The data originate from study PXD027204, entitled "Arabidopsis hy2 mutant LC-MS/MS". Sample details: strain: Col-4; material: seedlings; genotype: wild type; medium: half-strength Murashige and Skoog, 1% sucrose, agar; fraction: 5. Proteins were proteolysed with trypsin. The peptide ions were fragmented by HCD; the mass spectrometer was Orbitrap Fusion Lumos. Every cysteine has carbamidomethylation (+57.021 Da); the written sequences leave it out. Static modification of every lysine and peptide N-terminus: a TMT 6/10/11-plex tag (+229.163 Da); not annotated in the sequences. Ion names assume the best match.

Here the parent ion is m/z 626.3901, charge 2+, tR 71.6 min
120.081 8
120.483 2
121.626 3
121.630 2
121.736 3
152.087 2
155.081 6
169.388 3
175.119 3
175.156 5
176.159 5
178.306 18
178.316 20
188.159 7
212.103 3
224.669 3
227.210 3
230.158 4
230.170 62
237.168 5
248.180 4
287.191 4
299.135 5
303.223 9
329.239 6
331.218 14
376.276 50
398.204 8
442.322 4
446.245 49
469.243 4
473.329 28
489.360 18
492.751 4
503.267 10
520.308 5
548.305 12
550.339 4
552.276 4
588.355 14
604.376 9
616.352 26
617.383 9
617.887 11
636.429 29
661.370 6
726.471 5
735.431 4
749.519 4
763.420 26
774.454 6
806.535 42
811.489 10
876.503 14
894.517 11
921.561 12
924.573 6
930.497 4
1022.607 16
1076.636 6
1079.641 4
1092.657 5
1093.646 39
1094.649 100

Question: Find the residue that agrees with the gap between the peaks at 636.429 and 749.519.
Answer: A gap of 113.090 fits leucine or isoleucine (L/I), residue mass 113.084.

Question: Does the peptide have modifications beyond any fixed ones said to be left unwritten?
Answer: No, nothing to report.

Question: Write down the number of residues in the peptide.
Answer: Peptide length = 7 residues.

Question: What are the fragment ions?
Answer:
| m/z | ion |
|---|---|
| 376.28 | y1 |
| 489.36 | y2 |
| 636.43 | y3 |
| 749.52 | y4 |
| 806.54 | y5 |
| 921.56 | y6 |
| 331.22 | b1 |
| 446.25 | b2 |
| 503.27 | b3 |
| 616.35 | b4 |
| 763.42 | b5 |
| 876.50 | b6 |
| 303.22 | a1 |
| 588.36 | a4 |
| 617.38 | prec-H2O(2+) |
| 120.08 | imm F |
| 230.17 | cleaved tag |
| 617.89 | prec-H2O(2+) 13C |

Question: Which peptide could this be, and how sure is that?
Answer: TDGLFLK (confident)

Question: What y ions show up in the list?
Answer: y1, y2, y3, y4, y5 and y6.

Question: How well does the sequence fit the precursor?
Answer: The mass error is +1.3 ppm, as the calculated m/z is 626.3893.

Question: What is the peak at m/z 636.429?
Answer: The annotation at m/z 636.429 is y3, which stands for the last 3 residues (FLK), charge 1+.